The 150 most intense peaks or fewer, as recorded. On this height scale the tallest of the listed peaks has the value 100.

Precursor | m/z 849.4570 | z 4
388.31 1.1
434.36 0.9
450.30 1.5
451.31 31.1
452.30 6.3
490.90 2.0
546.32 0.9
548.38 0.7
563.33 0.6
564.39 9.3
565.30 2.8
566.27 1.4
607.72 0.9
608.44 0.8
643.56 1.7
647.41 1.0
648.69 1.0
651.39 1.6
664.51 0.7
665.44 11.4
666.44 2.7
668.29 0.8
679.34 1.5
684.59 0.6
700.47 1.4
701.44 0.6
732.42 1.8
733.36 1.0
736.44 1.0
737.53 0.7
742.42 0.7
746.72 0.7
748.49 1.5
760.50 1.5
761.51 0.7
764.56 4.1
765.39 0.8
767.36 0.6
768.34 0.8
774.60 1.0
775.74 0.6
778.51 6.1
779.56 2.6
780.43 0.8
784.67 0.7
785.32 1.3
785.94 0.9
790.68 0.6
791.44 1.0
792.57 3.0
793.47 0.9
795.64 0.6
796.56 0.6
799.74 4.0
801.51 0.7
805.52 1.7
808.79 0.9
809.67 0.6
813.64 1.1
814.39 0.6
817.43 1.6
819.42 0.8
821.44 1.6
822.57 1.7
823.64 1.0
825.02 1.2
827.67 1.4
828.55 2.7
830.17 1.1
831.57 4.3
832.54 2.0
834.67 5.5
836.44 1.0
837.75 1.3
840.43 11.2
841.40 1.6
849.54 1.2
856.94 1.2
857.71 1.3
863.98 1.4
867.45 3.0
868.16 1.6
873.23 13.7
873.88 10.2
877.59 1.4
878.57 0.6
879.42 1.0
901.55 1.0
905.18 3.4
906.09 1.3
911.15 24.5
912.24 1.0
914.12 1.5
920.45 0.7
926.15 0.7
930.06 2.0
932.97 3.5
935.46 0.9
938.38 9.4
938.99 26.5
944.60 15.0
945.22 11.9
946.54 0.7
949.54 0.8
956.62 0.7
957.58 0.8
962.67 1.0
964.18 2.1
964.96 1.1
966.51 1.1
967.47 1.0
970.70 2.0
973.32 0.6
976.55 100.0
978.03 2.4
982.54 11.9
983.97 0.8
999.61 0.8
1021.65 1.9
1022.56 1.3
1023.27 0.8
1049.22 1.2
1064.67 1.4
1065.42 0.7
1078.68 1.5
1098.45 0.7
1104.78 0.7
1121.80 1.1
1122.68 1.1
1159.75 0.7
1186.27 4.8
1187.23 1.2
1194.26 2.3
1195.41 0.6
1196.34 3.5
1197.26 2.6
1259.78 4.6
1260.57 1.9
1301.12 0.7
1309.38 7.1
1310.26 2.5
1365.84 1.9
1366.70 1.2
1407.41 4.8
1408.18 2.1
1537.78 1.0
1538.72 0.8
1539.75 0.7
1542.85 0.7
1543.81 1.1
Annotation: 451.31 y1 +K[+304.2071] | 564.39 y2 +L | 665.44 y3 +T | 778.51 y4 +I | 867.45 b6 | 490.90 b7^2+ +L | 764.56 b12^2+ | 1186.27 b20^2+ | 1259.78 b21^2+ +F | 1309.38 b22^2+ +V | 905.18 b15-H2O^2+ | 1407.41 b24-H2O^2+ | 452.30 y1 isotope | 565.30 y2 isotope | 666.44 y3 isotope | 779.56 y4 isotope
Top candidate: [+304.2071]-HTGPGLLSM[+15.9949]ANQGQNTNNSQFVITLK[+304.2071]
Confidence in the match: 0.99
Modifications: a TMTpro tag on the N-terminus, oxidation on M9 and a TMTpro tag on K26; Mass error: +0.8 ppm; Taxon: Homo sapiens

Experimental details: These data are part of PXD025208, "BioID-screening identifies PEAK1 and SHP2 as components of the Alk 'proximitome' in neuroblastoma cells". The sample material stems from Homo sapiens. Sample details: strain: neuroblastoma cell line expressing inducible ALK-BirA*; material: cells; extract: streptavidin pull-down of biotinylated proteins. Peptides were produced with trypsin as the protease. The mass spectrometer used was Orbitrap Fusion Lumos, with CID as the fragmentation method. Low-resolution MS/MS; allow 0.5 m/z on fragment masses.